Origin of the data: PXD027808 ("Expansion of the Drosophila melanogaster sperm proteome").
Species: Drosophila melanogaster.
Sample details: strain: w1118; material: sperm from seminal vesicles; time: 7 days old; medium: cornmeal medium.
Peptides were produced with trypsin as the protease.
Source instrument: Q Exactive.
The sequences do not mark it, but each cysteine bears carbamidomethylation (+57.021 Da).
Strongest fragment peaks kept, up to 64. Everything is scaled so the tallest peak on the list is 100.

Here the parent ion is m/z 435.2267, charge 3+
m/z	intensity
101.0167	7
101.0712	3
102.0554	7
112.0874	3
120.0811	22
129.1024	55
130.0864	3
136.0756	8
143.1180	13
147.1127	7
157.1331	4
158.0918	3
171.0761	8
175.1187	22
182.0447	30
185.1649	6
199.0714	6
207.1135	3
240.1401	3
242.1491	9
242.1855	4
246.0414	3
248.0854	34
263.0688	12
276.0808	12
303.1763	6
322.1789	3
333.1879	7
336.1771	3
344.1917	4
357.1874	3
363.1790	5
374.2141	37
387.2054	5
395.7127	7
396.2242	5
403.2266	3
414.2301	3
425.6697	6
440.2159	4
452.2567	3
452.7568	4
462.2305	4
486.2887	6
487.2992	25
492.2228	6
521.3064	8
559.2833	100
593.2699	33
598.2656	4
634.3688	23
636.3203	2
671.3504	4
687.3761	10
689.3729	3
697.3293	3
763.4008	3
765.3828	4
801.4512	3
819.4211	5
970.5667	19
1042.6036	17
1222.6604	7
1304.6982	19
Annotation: y1 at 175.1187 | y3 at 333.1879 | y4 at 462.2305 | y5 at 559.2833 | y6 at 687.3761 | y6^2 at 344.1917 | y9 at 970.5667 | y10^2 at 521.3064 | b2 at 263.0688 | y1-NH3 at 158.0918 | b2-CH4SO at 199.0714 | b5-CH4SO at 440.2159 | internal-AGL at 242.1491 | imm. E at 102.0554 | imm. R-NH3 at 112.0874
Ranking:
1. DM(+15.99)AGLLKPESAR [0.99]
Modified residues: oxidation on M2
Error: -1.5 ppm
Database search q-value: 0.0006